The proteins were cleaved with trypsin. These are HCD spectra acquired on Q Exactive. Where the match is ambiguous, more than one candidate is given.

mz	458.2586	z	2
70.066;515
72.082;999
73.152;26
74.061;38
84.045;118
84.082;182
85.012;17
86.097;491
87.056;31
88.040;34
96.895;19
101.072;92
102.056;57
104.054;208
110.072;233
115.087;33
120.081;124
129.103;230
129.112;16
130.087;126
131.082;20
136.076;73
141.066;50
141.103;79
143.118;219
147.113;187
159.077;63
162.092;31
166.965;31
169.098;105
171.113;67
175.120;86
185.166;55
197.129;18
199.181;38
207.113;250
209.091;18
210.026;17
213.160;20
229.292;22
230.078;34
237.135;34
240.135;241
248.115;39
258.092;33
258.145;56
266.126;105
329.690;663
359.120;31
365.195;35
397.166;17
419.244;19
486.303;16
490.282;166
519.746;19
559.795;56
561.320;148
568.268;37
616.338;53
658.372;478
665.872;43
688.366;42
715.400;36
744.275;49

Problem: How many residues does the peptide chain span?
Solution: Residues: 9.

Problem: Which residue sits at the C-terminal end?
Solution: Arginine, written R.

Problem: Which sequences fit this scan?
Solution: {"GTVPAAMLR": "confident, 99%"}

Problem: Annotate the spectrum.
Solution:
175.120 y1+ +R
419.244 y3+ +ML
490.282 y4+ +A
561.320 y5+ +A
658.372 y6+ +P
329.690 y6++
159.077 b2+ +GT
258.145 b3+ +V
141.066 b2-H2O+
240.135 b3-H2O+
131.082 a2+
141.103 internal-PA-CO
169.098 internal-PA
197.129 internal-VP
70.066 immonium P
72.082 immonium V
74.061 immonium T
86.097 immonium L/I
104.054 immonium M